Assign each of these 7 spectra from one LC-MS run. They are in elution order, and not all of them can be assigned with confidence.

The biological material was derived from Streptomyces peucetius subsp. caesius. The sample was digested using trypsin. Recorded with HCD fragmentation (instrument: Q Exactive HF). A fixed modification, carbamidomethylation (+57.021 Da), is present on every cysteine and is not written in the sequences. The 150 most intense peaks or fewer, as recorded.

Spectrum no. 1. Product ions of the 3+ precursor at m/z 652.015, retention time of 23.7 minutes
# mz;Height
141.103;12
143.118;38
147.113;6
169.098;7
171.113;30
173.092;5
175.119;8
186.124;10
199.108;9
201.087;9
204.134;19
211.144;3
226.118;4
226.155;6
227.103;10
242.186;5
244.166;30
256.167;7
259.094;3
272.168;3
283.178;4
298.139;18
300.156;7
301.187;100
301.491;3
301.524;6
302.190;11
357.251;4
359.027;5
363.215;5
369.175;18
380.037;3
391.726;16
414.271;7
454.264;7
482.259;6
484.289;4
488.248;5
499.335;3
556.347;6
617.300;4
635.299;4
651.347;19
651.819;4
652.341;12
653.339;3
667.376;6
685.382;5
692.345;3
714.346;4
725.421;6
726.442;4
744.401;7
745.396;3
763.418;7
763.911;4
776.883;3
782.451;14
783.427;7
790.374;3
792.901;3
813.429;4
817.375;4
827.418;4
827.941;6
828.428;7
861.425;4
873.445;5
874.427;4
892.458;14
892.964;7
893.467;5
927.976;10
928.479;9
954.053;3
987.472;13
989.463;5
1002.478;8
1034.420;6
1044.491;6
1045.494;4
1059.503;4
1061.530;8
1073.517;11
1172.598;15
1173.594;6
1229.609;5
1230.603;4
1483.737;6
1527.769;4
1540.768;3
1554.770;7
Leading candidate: no confident match

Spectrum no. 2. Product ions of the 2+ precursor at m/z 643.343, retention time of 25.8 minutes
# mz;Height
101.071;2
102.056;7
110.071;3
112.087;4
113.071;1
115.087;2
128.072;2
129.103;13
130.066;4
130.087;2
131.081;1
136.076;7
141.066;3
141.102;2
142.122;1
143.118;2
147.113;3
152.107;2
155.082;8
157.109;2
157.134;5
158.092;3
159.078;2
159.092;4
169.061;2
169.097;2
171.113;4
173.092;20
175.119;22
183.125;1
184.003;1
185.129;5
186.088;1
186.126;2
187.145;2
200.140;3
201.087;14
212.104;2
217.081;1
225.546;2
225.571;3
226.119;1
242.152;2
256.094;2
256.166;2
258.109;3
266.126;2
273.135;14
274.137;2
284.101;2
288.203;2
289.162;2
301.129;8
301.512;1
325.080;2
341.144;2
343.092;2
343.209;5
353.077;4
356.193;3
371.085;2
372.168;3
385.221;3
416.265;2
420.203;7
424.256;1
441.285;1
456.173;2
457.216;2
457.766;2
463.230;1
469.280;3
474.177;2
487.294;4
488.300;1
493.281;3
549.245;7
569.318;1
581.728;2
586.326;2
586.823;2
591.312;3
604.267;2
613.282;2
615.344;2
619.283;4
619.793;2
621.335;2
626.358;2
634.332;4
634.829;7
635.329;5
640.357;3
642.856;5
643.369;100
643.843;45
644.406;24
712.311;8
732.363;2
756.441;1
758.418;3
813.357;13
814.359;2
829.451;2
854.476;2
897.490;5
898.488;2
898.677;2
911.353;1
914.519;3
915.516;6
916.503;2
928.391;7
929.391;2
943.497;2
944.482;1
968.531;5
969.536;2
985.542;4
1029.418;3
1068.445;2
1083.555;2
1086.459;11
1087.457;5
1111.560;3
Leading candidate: NWAGTVASRPAR [leaning]
Ions assigned:
y1: 175.119
a2: 273.135
b2: 301.129
precursor-NH3 2+: 634.829
y10-NH3: 968.531
y3: 343.209
precursor-NH3 2+ isotope: 635.329
y9-NH3: 897.490
y10: 985.542
precursor-H2O 2+: 634.332
Imm-W: 159.092
Imm-R-NH3: 112.087
y10 2+: 493.281
y6-NH3: 640.357
b3: 372.168
y9: 914.519
y1-NH3: 158.092
b11: 1111.560
y9-NH3 isotope: 898.488
y11 2+: 586.326
b2-NH3: 284.101
y10-NH3 isotope: 969.536
a2 isotope: 274.137
y11 2+ isotope: 586.823
y1-H2O: 157.109
y9 2+: 457.766
y5-NH3: 569.318
y7: 756.441
b9-H2O 2+: 463.230

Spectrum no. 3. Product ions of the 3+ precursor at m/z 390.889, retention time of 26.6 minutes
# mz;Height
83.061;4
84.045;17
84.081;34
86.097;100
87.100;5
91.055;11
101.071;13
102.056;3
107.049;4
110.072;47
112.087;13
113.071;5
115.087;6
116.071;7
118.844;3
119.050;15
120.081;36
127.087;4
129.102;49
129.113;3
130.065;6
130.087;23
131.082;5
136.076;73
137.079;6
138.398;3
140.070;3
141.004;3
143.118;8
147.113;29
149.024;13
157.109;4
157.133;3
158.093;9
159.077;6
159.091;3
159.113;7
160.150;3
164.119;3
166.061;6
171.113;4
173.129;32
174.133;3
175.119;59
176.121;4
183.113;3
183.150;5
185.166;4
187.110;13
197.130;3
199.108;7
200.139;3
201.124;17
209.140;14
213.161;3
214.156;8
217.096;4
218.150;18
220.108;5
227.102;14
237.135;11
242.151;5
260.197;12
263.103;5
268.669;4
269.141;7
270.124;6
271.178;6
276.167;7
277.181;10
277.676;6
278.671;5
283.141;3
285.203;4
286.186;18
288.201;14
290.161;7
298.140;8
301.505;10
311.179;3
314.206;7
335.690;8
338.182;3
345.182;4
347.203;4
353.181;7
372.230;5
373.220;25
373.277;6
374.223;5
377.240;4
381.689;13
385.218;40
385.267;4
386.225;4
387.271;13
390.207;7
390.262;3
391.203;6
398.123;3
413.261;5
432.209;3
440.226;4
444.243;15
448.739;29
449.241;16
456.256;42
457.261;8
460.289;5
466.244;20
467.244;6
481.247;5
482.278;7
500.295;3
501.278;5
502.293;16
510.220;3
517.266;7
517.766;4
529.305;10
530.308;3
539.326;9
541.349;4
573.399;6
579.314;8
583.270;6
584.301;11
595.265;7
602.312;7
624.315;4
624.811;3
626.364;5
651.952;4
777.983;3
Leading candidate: RLDALGTPEAK [tentative] / RIDALGTPEAK [tentative]
The sequence fits with Ile and with Leu.
Ions assigned (top candidate):
Imm-L/I: 86.097
y1-H2O: 129.102
b4: 456.256
b3: 385.218
Imm-K-NH3: 84.081
y1: 147.113
y1-NH3: 130.087
y2: 218.150
Imm-E-H2O: 84.045
y2-NH3: 201.124
y4: 444.243
Imm-R-NH3: 112.087
y6-H2O: 584.301
b4 isotope: 457.261
int. PEA: 298.140
b5-H2O 2+: 276.167
y6: 602.312
Imm-L/I isotope: 87.100
int. ALG: 242.151
b6: 626.364
b2-NH3 2+: 127.087
b3 isotope: 386.225
a1: 129.113
y2-H2O: 200.139
Imm-E: 102.056

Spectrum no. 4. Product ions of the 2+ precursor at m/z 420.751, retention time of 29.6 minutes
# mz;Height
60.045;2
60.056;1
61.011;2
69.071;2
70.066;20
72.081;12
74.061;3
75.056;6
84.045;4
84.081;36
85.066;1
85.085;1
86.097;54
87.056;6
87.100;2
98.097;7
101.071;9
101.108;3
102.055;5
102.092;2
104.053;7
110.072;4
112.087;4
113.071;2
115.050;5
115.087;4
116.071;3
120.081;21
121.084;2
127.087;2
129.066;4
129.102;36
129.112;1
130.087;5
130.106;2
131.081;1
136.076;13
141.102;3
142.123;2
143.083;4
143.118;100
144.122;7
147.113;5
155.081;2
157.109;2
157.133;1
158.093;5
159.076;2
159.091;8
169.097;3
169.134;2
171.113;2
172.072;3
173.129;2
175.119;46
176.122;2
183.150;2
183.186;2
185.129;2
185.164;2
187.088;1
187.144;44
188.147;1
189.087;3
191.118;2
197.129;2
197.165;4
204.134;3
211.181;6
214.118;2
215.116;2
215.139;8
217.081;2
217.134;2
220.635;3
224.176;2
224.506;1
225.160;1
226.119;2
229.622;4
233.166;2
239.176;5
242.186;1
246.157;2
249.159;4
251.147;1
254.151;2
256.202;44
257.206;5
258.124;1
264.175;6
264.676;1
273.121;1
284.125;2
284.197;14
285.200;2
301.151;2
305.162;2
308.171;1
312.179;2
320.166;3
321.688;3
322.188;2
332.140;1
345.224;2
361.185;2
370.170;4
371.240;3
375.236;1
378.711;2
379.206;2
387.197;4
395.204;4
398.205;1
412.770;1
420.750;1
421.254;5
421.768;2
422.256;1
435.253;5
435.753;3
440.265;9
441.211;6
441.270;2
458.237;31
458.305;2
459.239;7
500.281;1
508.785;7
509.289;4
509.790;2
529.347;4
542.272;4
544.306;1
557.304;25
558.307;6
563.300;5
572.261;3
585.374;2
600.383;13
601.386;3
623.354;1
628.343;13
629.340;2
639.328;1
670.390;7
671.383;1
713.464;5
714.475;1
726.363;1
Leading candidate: AVIVAPDR [tentative]
Ions assigned:
a2: 143.118
Imm-L/I: 86.097
y1: 175.119
a3: 256.202
y4: 458.237
y5: 557.304
Imm-P: 70.066
b3: 284.197
Imm-V: 72.081
y4 isotope: 459.239
a2 isotope: 144.122
y6: 670.390
y4-NH3: 441.211
y5 isotope: 558.307
a3 isotope: 257.206
y1-NH3: 158.093
y3: 387.197
y3-NH3: 370.170
y4 2+: 229.622
Imm-R-NH3: 112.087
int. AP: 169.097
int. AP-CO: 141.102
b3 isotope: 285.200
Imm-L/I isotope: 87.100
b2: 171.113
y1 isotope: 176.122
y1-H2O: 157.109
int. APD: 284.125
y2-NH3: 273.121
precursor 2+: 420.750
Imm-R: 129.112

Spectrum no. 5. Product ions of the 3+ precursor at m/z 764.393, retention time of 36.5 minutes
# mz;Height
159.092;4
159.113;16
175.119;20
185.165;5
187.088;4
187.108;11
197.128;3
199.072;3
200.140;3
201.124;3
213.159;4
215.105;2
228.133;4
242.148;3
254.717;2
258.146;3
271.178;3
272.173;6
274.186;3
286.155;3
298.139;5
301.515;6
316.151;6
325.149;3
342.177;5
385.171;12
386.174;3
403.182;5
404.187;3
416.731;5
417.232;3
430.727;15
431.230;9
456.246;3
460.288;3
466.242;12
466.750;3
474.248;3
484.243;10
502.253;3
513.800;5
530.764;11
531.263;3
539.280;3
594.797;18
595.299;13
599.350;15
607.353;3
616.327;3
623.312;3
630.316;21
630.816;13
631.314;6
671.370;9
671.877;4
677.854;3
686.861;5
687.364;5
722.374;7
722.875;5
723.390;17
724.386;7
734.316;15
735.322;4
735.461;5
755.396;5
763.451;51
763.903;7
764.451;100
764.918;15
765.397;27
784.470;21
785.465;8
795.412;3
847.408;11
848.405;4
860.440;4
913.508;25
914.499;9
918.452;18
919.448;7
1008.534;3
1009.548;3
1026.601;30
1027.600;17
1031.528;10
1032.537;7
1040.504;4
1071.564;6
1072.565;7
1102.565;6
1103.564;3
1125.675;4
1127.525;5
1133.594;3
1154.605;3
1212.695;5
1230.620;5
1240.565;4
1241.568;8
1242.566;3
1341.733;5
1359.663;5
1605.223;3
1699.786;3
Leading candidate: no confident match
Seems to contain ions of: SVESVIEGKPEVVR [z=2] - y1 175.119, b2 187.108, y2 274.186, b3 316.151, b4 403.182, b5 502.253, y5 599.350, y7 784.470, y8 913.508, y9 1026.601, y11 1212.695, y12 1341.733

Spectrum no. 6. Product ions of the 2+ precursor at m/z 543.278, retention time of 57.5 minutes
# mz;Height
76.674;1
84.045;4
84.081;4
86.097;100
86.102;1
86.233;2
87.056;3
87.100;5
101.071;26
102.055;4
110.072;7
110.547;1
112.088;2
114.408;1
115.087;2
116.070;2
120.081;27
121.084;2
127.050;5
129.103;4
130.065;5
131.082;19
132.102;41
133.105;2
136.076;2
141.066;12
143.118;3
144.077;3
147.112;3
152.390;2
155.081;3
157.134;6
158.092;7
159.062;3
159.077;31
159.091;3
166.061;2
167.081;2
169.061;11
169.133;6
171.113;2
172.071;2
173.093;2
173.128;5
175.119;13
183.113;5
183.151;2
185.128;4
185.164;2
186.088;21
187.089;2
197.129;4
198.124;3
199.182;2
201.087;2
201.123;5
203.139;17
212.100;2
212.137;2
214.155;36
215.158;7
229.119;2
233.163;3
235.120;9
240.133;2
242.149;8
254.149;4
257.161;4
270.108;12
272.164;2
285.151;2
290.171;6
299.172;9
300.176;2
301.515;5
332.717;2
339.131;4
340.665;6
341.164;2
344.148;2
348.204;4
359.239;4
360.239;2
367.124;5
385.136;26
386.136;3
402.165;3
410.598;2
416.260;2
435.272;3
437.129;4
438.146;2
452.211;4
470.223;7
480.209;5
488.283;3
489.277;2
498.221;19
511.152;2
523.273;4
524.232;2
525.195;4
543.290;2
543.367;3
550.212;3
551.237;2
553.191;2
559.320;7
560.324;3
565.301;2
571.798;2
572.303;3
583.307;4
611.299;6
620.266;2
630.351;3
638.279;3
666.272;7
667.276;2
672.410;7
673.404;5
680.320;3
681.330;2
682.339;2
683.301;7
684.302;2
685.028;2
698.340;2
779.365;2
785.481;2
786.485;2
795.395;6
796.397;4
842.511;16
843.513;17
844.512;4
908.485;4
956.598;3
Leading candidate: no confident match

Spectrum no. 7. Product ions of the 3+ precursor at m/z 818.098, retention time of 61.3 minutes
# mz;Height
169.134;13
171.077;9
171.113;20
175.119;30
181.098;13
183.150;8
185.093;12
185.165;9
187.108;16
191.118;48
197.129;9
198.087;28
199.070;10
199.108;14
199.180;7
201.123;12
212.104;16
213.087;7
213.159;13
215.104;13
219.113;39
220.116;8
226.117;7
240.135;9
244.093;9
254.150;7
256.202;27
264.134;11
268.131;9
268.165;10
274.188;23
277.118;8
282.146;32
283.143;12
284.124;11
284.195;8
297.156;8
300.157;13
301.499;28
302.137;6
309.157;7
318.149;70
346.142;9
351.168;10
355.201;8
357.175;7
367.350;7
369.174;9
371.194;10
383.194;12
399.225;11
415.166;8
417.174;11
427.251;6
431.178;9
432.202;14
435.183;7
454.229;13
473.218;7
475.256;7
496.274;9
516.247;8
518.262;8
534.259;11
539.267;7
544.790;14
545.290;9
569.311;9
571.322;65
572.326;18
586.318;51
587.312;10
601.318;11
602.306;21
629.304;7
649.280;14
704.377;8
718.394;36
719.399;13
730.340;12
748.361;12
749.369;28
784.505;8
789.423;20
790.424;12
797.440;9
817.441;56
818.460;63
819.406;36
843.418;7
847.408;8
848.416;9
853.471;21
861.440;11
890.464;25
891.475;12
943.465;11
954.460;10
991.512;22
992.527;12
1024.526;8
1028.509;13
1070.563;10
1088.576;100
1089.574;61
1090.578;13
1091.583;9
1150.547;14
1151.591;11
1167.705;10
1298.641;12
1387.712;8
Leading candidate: none found